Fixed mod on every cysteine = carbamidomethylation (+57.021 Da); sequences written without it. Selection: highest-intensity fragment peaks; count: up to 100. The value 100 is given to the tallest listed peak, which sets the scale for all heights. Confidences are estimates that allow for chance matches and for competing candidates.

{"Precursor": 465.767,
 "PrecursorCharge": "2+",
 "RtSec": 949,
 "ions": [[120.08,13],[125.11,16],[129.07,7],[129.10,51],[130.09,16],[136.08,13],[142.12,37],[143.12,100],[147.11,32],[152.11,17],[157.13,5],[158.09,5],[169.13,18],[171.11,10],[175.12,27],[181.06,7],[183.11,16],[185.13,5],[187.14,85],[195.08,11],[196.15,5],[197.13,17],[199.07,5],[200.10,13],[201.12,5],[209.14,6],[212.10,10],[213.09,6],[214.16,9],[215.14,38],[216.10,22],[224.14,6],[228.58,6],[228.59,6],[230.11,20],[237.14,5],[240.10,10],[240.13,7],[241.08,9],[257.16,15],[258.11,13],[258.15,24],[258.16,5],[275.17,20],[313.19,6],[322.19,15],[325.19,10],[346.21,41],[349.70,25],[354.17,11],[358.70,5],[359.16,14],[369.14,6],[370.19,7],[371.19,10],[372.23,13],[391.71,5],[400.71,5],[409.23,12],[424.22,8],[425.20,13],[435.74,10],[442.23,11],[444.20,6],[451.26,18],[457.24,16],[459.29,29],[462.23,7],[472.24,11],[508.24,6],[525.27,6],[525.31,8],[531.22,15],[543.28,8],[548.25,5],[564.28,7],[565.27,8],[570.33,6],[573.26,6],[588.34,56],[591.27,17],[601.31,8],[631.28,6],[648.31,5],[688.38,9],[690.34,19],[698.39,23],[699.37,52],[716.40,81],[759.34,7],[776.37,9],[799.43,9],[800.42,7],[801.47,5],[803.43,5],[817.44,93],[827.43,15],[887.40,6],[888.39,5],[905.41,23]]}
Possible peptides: {"LTQELAQK": "99%"}
Elemental formula: C40H71N11O14 | Share of listed intensity explained: 54% | Bond coverage: 7 of 7 | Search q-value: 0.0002 | Protein: Zinc finger CCCH domain-containing protein 7A (ZC3H7A, Q8IWR0) | Position in protein: 162-169 | Neutral mass: 929.519 Da | Order taken from the database: none
Annotated peaks: 147.11 = y1; 275.17 = y2; 346.21 = y3; 459.29 = y4; 588.34 = y5; 716.40 = y6; 358.70 = y6^2; 817.44 = y7; 409.23 = y7^2; 215.14 = b2; 472.24 = b4; 129.10 = y1-H2O; 130.09 = y1-NH3; 257.16 = y2-H2O; 258.15 = y2-NH3; 570.33 = y5-H2O; 698.39 = y6-H2O; 699.37 = y6-NH3; 349.70 = y6-H2O^2; 799.43 = y7-H2O; 800.42 = y7-NH3; 400.71 = y7-NH3^2; 197.13 = b2-H2O; 325.19 = b3-H2O; 187.14 = a2; 157.13 = internal LA-CO; 185.13 = internal LA; 200.10 = internal AQ; 212.10 = internal TQ-H2O; 230.11 = internal TQ; 240.10 = internal QE-H2O; 258.11 = internal QE; 313.19 = internal LAQ; 359.16 = internal TQE; 371.19 = internal QEL; 442.23 = internal QELA

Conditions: The origin of the sample is Homo sapiens. Recorded for this sample: material: stress granule immunoprecipitate; genotype: FUS wild type; treatment: anti-GFP pull-down (GFP-G3BP1); stress: sodium arsenite 0.5 mM. Enzymatic digestion was performed using trypsin. Which instrument and fragmentation? Orbitrap Exploris 480 and HCD.